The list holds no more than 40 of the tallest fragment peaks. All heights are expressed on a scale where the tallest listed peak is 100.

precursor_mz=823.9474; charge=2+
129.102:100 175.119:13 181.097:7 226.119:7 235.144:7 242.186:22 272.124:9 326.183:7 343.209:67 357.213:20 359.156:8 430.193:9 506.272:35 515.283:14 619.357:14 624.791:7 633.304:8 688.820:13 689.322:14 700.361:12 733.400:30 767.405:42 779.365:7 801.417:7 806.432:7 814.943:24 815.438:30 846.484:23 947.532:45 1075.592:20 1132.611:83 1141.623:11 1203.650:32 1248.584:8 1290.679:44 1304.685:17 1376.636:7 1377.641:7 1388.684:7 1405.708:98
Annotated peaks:
m/z 175.12: y1+ +R
m/z 343.21: y3+ +PA
m/z 506.27: y4+ +Y
m/z 619.36: y5+ +L
m/z 733.40: y6+ +N
m/z 846.48: y7+ +L
m/z 947.53: y8+ +T
m/z 1075.59: y9+ +Q
m/z 1132.61: y10+ +G
m/z 1203.65: y11+ +A
m/z 1290.68: y12+ +S
m/z 1405.71: y13+ +D
m/z 767.41: y14++ +K
m/z 242.19: b2+ +LK
m/z 357.21: b3+ +D
m/z 515.28: b5+ +SA
m/z 700.36: b7+ +GQ
m/z 801.42: b8+ +T
m/z 1141.62: b11+ +LNL
m/z 1304.69: b12+ +Y
m/z 326.18: y3-NH3+
m/z 1388.68: y13-NH3+
m/z 814.94: prec-H2O++
m/z 815.44: prec-NH3++
Possible peptides: {"LKDSAGQTLNLYPAR": "almost certain, 99%"}
Modifications: none | Matched intensity: 76% | Backbone bonds with an ion: 13 of 14 | Source protein: Aminoglycoside phosphotransferase (Amuc_0729, B2UQ31) | Protein positions: 95-109 | Order not shown by the fragments: P13-A14

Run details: Sample: Akkermansia muciniphila ATCC BAA-835. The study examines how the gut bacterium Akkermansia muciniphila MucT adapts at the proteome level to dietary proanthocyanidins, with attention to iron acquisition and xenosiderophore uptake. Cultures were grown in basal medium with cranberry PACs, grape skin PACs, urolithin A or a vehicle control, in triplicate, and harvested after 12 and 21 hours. Recorded for this sample: strain: MucT (ATCC BAA-835); material: cells; medium: basal medium; treatment: vehicle control; time: 12 h. Enzymatic digestion was performed using trypsin. Acquired on Orbitrap Exploris 480 with HCD.